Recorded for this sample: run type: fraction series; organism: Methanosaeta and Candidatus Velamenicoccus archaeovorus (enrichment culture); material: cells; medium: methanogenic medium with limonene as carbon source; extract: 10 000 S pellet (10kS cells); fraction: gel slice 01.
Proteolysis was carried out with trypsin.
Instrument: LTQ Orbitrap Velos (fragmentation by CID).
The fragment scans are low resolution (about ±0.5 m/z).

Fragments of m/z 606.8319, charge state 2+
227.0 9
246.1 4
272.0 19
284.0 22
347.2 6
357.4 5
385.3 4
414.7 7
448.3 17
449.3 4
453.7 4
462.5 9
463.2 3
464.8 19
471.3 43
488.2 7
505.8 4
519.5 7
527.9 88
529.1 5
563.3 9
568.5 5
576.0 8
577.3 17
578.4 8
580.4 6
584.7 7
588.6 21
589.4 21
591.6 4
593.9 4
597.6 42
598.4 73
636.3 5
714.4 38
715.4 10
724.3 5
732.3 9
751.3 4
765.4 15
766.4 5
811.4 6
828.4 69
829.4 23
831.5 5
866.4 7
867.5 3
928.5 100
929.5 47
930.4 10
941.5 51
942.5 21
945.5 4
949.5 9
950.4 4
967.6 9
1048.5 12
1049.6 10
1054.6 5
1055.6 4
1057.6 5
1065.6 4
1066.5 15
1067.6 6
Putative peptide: SAILNHETTVK, probability 99%
Modifications: none | Chemical formula: C52H89N15O18 | Explained intensity: 57% | Residues the ladder does not order: none
What each peak is: 246.1 = y2 | 272.0 = b3 | 347.2 = y3 | 385.3 = b4 | 414.7 = y7++ | 448.3 = y4 | 449.3 = y4 isotope | 471.3 = y8++ | 527.9 = y9++ | 563.3 = y10++ | 577.3 = y5 | 578.4 = y5 isotope | 597.6 = p-H2O++ | 636.3 = b6 | 714.4 = y6 | 715.4 = y6 isotope | 765.4 = b7 | 766.4 = b7 isotope | 811.4 = y7-NH3 | 828.4 = y7 | 829.4 = y7 isotope | 866.4 = b8 | 867.5 = b8 isotope | 941.5 = y8 | 942.5 = y8 isotope | 949.5 = b9-H2O | 967.6 = b9 | 1048.5 = b10-H2O | 1049.6 = b10-H2O isotope | 1054.6 = y9 | 1055.6 = y9 isotope | 1066.5 = b10 | 1067.6 = b10 isotope